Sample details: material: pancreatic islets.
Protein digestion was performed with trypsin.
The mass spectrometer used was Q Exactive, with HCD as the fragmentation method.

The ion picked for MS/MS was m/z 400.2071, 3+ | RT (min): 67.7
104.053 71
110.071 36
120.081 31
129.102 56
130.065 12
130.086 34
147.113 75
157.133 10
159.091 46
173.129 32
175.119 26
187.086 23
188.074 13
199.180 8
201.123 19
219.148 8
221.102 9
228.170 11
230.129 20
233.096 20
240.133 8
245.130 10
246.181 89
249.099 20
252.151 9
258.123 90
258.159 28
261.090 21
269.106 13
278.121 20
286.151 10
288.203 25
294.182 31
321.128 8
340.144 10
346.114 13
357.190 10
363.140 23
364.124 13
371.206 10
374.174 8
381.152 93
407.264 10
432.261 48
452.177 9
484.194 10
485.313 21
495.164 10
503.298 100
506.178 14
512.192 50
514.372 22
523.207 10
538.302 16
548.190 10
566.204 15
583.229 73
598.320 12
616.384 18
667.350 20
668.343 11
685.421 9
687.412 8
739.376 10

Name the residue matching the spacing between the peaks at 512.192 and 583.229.
A residue mass of 71.037, that of alanine (A), matches the observed gap of 71.037.

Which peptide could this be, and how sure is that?
1) DQHMAIAWVK - 0.99

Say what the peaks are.
503.298 (y4), 381.152 (b3), 258.123 (int AW), 246.181 (y2), 147.113 (y1), 583.229 (b5), 104.053 (M immonium), 129.102 (y1-H2O), 512.192 (b4), 432.261 (y3), 159.091 (W immonium), 110.071 (H immonium), 130.086 (y1-NH3), 363.140 (b3-H2O), 230.129 (int AW-CO), 616.384 (y5), 566.204 (b5-NH3), 364.124 (b3-NH3), 269.106 (int HM), 228.170 (y2-H2O), 340.144 (b6-NH3++), 495.164 (b4-NH3), 371.206 (int IAW), 357.190 (int AWV), 484.194 (a4), 252.151 (y4++)

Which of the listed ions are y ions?
y1, y2, y3, y4 and y5.

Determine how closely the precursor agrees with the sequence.
m/z (calc) = 400.2061; error = +2.5 ppm.

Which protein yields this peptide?
Bile salt-activated lipase (CEL, P19835, Homo sapiens), residues 186 to 195; number of other genes with the same peptide: 1.